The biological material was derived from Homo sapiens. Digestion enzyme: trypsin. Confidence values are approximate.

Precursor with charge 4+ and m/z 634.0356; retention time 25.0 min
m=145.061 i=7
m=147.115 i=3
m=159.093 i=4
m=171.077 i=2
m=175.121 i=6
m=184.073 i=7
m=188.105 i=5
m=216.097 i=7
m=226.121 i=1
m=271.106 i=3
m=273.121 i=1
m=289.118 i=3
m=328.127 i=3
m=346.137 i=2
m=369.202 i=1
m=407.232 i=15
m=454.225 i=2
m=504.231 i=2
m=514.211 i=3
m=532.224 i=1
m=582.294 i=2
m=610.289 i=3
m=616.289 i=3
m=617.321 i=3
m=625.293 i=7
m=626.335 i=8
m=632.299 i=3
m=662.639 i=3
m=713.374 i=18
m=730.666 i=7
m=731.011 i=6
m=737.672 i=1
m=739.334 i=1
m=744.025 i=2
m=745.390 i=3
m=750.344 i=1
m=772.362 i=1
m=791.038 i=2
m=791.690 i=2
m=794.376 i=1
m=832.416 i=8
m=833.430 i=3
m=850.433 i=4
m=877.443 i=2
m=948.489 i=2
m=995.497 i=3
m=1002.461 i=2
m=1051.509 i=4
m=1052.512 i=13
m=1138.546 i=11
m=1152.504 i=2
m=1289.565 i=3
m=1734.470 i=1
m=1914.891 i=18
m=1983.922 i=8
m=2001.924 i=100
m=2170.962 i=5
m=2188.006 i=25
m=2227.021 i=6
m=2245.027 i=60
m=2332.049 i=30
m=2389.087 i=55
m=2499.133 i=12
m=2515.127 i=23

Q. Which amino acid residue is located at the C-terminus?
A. R = arginine.

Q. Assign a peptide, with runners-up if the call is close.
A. (cam)-SGSGWSSSRGPYESGSGHSSGLGHR, fairly high

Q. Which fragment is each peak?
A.
145.06	b1
159.09	Imm-W
175.12	y1
184.07	b2-H2O
271.11	b3-H2O
289.12	b3
328.13	b4-H2O
346.14	b4
369.20	y3
454.23	y9(2+)
514.21	b5-H2O
532.22	b5
625.29	y13-H2O(2+)
626.34	y6
713.37	y7
832.42	y8-H2O
850.43	y8
1051.51	y11
1138.55	y12
1914.89	y19
1983.92	y20-H2O
2001.92	y20
2170.96	y21-NH3
2188.01	y21
2227.02	y22-H2O
2245.03	y22
2332.05	y23
2389.09	y24

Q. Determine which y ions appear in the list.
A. y1, y3, y6, y7, y8, y9, y11, y12, y19, y20, y21, y22, y23 and y24.

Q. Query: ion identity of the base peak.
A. m/z 2001.924 represents y20, namely the last 20 residues (SSSRGPYESGSGHSSGLGHR), charge 1+.

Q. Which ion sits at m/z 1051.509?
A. m/z 1051.509 is y11: the last 11 residues (GSGHSSGLGHR), charge 1+.

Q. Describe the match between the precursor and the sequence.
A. Calculated m/z: 634.0354; error: +0.3 ppm.